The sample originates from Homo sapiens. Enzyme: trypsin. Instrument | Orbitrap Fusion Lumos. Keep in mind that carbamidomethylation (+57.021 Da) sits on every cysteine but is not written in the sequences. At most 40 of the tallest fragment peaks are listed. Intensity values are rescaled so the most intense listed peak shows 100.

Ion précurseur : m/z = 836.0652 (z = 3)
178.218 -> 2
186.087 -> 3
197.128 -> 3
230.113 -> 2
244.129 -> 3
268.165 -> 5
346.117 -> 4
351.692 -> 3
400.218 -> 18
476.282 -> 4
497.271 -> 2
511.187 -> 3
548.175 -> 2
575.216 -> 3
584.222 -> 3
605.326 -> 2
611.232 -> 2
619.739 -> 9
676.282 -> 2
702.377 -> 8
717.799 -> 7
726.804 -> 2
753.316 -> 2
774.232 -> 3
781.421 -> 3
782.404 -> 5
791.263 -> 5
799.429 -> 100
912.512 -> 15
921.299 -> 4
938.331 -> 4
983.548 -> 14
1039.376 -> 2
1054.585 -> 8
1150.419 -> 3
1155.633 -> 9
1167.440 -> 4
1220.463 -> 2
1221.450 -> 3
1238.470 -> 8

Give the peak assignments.
476.282 is y4; 605.326 is y5; 702.377 is y6; 351.692 is y6++; 799.429 is y7; 400.218 is y7++; 912.512 is y8; 983.548 is y9; 1054.585 is y10; 1155.633 is y11; 186.087 is b2; 346.117 is b3; 548.175 is b5; 791.263 is b7; 938.331 is b8; 1039.376 is b9; 1167.440 is b10; 1238.470 is b11; 781.421 is y7-H2O; 782.404 is y7-NH3; 774.232 is b7-NH3; 921.299 is b8-NH3; 1220.463 is b11-H2O; 1221.450 is b11-NH3; 230.113 is internal-TQ; 244.129 is internal-TAA

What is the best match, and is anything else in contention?
ANCSDNEFTQALTAAIPPESLTR
Match confidence: 99%

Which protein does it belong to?
MICOS complex subunit MIC60 (IMMT, Q16891), residues 601 to 623.